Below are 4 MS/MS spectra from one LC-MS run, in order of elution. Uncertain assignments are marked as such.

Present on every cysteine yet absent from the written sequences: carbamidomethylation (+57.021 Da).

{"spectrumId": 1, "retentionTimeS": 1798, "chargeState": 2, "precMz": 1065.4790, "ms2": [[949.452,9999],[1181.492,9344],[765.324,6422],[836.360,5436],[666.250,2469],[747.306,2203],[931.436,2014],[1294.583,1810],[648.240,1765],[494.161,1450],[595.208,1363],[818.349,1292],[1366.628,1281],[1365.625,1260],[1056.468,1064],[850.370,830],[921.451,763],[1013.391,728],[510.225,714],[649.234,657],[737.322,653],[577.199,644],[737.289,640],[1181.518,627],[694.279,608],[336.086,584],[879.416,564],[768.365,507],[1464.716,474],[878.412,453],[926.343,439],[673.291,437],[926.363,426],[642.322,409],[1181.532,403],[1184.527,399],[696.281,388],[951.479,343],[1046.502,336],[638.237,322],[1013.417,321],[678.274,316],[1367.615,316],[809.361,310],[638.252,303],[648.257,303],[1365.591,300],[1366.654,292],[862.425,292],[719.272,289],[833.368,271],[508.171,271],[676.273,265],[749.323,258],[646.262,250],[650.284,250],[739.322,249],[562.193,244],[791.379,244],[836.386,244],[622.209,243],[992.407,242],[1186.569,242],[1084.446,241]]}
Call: ASGYDTAVALPASGDDEEYAK (high)
Monoisotopic mass: 2128.9437 Da
Mass error: -0.1 ppm
Observed mass: 2128.943 Da
What each peak is:
648.257	b7-H2O+
666.250	b7+
737.289	y6-NH3+
747.306	b8-H2O+
765.324	b8+
768.365	y15++
818.349	b9-H2O+
836.386	b9+
926.363	y8+
931.436	b10-H2O+
949.452	b10+
1013.417	y9+
1046.502	b11+
1056.468	precursor-H2O++
1084.446	y10+
1181.492	y11+
1186.569	b13-H2O+
1294.583	y12+
1365.625	y13+
1366.628	y13+ 13C
1367.615	y13+ 13C2
1464.716	y14+

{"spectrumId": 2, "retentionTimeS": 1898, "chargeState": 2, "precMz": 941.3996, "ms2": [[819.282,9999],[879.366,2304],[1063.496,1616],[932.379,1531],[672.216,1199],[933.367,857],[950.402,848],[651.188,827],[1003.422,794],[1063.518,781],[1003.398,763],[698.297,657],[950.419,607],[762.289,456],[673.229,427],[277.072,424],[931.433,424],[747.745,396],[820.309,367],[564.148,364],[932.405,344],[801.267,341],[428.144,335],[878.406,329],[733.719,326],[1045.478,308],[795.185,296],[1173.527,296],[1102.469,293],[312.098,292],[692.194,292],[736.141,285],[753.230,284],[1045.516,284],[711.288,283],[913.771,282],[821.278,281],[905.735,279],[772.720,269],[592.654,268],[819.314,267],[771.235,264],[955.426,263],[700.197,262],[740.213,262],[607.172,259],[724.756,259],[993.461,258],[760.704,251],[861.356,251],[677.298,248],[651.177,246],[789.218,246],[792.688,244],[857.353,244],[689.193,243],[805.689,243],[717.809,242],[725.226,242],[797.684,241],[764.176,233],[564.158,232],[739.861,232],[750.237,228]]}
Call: GGASGYDTAVALPASGDDEE (high)
Monoisotopic mass: 1880.7912 Da
Mass error: -3.5 ppm
Observed mass: 1880.785 Da
What each peak is:
564.158	y5+
651.188	y6+
762.289	b9-H2O+
801.267	y8-H2O+
819.314	y8+
861.356	b10-H2O+
879.366	b10+
932.379	y9+
932.405	precursor-H2O++
933.367	y9+ 13C
950.419	b11+
1003.422	y10+
1045.478	b12-H2O+
1063.496	b12+
1102.469	y11+
1173.527	y12+

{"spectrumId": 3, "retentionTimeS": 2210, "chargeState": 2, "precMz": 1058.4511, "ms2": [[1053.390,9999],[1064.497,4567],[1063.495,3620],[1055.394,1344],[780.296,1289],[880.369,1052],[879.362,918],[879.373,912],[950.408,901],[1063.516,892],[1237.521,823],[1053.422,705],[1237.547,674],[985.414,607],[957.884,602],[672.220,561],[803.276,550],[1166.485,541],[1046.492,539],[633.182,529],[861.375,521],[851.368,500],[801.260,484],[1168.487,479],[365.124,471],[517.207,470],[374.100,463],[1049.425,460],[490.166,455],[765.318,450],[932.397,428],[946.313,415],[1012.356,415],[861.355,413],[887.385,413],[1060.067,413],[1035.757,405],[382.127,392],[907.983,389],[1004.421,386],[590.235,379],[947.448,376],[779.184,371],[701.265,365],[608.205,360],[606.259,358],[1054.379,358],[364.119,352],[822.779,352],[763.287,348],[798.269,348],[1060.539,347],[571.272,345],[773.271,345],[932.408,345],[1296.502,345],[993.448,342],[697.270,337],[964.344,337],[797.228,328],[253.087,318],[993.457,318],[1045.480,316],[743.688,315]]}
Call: GGASGYDTAVALPASGDDEEYA (low)
Observed mass: 2114.888 Da
What each peak is:
590.235	b7-H2O+
608.205	y5-H2O+
780.296	b9+
798.269	y7+
851.368	a10+
861.375	b10-H2O+
879.373	b10+
932.408	b11-H2O+
950.408	b11+
1045.480	b12-H2O+
1049.425	precursor-H2O++
1053.390	y10+
1054.379	y10+ 13C
1063.516	b12+
1166.485	y11+
1237.521	y12+

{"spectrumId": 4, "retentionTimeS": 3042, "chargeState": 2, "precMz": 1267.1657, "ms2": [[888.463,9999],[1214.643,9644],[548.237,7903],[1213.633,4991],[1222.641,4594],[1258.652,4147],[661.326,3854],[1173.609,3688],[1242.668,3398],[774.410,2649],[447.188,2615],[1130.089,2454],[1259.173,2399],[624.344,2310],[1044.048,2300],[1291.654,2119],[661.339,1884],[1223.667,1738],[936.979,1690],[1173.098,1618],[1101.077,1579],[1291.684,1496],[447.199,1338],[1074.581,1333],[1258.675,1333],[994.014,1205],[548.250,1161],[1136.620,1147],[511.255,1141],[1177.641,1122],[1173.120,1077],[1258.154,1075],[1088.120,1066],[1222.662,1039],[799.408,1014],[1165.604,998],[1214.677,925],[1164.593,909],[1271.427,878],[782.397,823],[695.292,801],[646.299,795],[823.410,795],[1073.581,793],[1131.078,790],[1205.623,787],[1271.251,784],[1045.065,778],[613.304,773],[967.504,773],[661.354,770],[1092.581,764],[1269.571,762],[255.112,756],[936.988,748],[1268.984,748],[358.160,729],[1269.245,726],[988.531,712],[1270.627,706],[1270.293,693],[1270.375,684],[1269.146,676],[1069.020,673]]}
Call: SPLVNLSEHLSNPASVNILTGGGSVA (very high)
Monoisotopic mass: 2532.3184 Da
Mass error: -0.6 ppm
Observed mass: 2532.317 Da
What each peak is:
447.199	y6+
548.250	y7+
624.344	b6+
661.354	y8+
774.410	y9+
823.410	b16++
888.463	y10+
936.988	b18++
1044.048	b20++
1069.020	y22++
1073.581	b10-NH3+
1074.581	y12+
1092.581	b22-NH3++
1101.077	b22++
1164.593	b24-NH3++
1173.098	b24++
1173.609	b24++ 13C
1177.641	b11+
1213.633	b25-H2O++
1214.643	y25-H2O++
1222.641	b25++
1223.667	y25++
1242.668	y14+
1258.154	precursor-H2O++
1258.652	precursor-NH3++
1258.675	precursor-H2O++ 13C
1259.173	precursor-H2O++ 13C2
1291.654	b12+

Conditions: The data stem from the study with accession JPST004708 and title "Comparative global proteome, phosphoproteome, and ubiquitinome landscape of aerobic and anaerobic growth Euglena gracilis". The sample was prepared from Euglena gracilis. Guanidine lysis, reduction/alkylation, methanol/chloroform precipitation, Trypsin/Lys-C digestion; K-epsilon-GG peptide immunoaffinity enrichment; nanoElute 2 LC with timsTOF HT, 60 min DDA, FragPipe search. The sample: strain: NIES-48; material: cells; treatment: anaerobic (sealed, dark, no shaking, 2 days); medium: nitrogen-free modified Cramer-Myers medium pH 3.5; extract: K-epsilon-GG ubiquitin remnant peptide enrichment; method: timsTOF HT, 60 min gradient, DDA. Protease used: trypsin.